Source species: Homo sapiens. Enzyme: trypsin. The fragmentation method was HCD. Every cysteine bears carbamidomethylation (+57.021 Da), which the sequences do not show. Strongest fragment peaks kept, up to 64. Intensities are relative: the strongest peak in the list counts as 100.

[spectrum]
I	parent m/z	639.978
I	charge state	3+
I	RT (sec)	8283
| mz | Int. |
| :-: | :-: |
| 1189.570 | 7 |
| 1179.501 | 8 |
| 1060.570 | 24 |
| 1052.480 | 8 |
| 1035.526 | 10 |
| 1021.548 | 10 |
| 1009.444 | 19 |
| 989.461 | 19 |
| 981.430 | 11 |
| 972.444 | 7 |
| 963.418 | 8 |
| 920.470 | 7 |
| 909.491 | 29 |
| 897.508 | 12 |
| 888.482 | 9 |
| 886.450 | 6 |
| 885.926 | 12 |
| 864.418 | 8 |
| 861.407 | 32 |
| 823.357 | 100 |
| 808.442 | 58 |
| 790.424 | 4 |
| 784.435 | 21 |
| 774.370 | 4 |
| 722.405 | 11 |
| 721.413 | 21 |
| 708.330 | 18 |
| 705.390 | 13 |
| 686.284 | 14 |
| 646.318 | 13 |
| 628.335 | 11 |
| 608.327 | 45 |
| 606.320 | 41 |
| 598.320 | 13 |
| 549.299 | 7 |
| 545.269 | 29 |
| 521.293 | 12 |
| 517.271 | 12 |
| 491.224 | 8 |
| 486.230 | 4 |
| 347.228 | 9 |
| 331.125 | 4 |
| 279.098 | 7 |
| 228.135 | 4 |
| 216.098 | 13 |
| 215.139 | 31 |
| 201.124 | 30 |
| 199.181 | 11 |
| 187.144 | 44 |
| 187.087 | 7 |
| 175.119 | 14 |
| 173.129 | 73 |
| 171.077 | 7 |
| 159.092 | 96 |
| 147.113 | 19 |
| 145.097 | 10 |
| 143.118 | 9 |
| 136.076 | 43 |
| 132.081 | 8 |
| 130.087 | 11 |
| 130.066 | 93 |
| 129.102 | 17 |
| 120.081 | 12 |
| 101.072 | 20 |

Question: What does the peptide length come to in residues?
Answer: The peptide has 17 residues.

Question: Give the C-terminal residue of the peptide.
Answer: Lysine, K.

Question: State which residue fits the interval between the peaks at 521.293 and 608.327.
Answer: gap=87.034; residue=serine (S); residue mass=87.032

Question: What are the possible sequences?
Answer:
  RTESAYDWTSLSSSSIK (confident)

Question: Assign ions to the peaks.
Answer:
129.102	y1-H2O
130.087	y1-NH3
136.076	immonium Y
147.113	y1
159.092	immonium W
173.129	int(SL-CO)
201.124	int(SL)
279.098	int(YD)
347.228	y3
517.271	a5
521.293	y5
545.269	b5
608.327	y6
708.330	b6
721.413	y7
790.424	y8-H2O
808.442	y8
823.357	b7
909.491	y9
1009.444	b8
1179.501	b10-H2O

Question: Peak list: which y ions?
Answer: y1, y3, y5, y6, y7, y8 and y9.

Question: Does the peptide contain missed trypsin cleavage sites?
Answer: The chain stayed uncut after R1, which makes 1.

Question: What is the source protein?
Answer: Ras-associated and pleckstrin homology domains-containing protein 1 (RAPH1, Q70E73), residues 519 to 535.